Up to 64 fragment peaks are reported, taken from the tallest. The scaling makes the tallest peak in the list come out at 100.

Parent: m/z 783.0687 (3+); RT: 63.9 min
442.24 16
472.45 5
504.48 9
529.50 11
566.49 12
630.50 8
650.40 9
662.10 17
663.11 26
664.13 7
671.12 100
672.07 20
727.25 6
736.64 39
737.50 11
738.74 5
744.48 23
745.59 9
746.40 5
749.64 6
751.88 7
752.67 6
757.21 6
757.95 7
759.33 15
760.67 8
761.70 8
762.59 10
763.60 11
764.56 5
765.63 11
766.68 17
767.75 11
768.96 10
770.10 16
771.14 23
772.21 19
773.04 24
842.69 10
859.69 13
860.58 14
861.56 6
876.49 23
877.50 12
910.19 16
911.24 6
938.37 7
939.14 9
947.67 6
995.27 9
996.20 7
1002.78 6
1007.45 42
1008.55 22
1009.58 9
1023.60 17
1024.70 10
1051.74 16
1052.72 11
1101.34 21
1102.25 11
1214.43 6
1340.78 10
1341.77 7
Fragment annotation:
472.45,y4
529.50,y5
630.50,y6
860.58,y8
1023.60,y9
1340.78,y12
671.12,y12++
736.64,y13++
842.69,y15++
876.49,b8
1007.45,b9
504.48,b9++
663.11,b12++
744.48,b13++
859.69,b15++
910.19,b16++
938.37,b17++
995.27,b18++
1051.74,b19++
1101.34,b20++
759.33,b7-H2O or y7
861.56,y8 13C
877.50,b8 13C
1008.55,b9 13C
1024.70,y9 13C
1341.77,y12 13C
Likeliest peptide: GKEYDAIVMPGYYTETGLIVK 99%
Mass error: +1.1 ppm
Intensity explained: 56%

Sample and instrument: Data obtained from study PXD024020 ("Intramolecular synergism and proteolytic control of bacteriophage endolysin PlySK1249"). The study covers Streptococcus agalactiae FSL S3-026 and Streptococcus dysgalactiae subsp. equisimilis SK1249. The peptides come from proteins digested with trypsin. The fragment scans are low resolution (about ±0.5 m/z).